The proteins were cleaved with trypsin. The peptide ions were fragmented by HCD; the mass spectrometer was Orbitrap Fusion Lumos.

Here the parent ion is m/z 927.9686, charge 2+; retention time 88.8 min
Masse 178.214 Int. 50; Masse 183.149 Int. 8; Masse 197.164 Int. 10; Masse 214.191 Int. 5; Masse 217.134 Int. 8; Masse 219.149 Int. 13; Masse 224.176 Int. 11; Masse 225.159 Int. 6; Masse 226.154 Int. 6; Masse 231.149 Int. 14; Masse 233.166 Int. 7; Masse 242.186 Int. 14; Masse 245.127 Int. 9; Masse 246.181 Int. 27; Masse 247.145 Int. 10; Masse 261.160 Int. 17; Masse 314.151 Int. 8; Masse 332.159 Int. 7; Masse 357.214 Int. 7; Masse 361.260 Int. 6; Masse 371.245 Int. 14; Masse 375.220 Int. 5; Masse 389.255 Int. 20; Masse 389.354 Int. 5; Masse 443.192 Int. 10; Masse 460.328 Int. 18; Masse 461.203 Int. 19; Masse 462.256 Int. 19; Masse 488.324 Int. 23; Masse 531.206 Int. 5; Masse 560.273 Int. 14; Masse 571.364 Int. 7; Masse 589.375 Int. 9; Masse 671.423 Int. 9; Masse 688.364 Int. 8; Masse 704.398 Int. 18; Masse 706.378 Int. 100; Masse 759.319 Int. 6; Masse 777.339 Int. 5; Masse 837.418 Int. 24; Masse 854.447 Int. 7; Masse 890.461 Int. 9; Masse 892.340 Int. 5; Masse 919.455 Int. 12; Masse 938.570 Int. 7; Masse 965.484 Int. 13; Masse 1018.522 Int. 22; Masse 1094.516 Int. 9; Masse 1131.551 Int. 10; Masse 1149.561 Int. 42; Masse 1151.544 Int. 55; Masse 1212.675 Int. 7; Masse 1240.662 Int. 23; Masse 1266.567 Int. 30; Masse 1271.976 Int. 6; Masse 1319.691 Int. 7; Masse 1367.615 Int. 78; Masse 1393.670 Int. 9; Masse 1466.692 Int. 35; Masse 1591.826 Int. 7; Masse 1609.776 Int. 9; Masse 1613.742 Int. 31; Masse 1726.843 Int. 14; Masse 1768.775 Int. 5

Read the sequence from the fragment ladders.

The uncharged mass of the precursor at m/z 927.9686 (2+) is 1853.923 Da.

y ladder (C-terminus first), start = water + proton (19.018):
y2 246.181: +227.163 = a gap consistent with K + V
y3 375.220: +129.039 = E
y4 462.256: +87.036 = S
y6 706.378: +244.122 = a gap consistent with F + P, or L/I + M
y7 837.418: +131.040 = M
y8 965.484: +128.066 = Q
y9 1094.516: +129.032 = E
y10 1151.544: +57.028 = G
y11 1266.567: +115.023 = tentatively D
y12 1367.615: +101.048 = T
y13 1466.692: +99.077 = V
y14 1613.742: +147.050 = F
y15 1726.843: +113.101 = L/I
The last y ion falls 128.09 short of MH+, which corresponds to K

The b-ion series, read from the N-terminus, with a start of 1.007 (one proton):
b2 242.186: +241.179 = a gap consistent with K + L/I
b3 389.255: +147.069 = F
b4 488.324: +99.069 = V
b5 589.375: +101.051 = T
b6 704.398: +115.023 = tentatively D
b(n) 890.461: +186.063 = a gap consistent with W, or A + D, or E + G
b(n) 1018.522: +128.061 = Q
b(n) 1149.561: +131.039 = M

Result: KLFVT[gap 115.023]GEQM[gap 244.122]SE[gap 227.163], incomplete where a mass is shown. L stands for leucine or isoleucine, which have the same mass.

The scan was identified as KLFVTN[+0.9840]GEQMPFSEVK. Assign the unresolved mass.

N[+0.9840] accounts for the 115.023 gap (calc. 115.027).
PF accounts for the 244.122 gap (calc. 244.121).
VK accounts for the 227.163 gap (calc. 227.163).
Whole peptide: calculated 1853.923 Da, measured 1853.923.

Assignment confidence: almost certain
Matched peaks: 214.19: a2+, 217.13: int. PF-CO, 219.15: int. FV-CO, 224.18: b2-H2O+, 225.16: b2-NH3+, 233.17: int. LF-CO, 242.19: b2+, 245.13: int. PF, 246.18: y2+, 247.15: int. FV, 261.16: int. LF, 314.15: int. PFS-H2O, 332.16: int. PFS, 357.21: y3-H2O+, 361.26: a3+, 371.25: b3-H2O+, 375.22: y3+, 389.26: b3+, 460.33: a4+, 461.20: int. PFSE, 462.26: y4+, 488.32: b4+, 560.27: int. PFSEV, 571.36: b5-H2O+, 589.38: b5+, 688.36: y6-H2O+, 704.40: b6+, 706.38: y6+, 837.42: y7+, 890.46: b8+, 919.46: precursor-NH3++, 965.48: y8+, 1018.52: b9+, 1094.52: y9+, 1131.55: b10-H2O+, 1149.56: b10+, 1151.54: y10+, 1266.57: y11+, 1367.62: y12+, 1466.69: y13+, 1613.74: y14+, 1726.84: y15+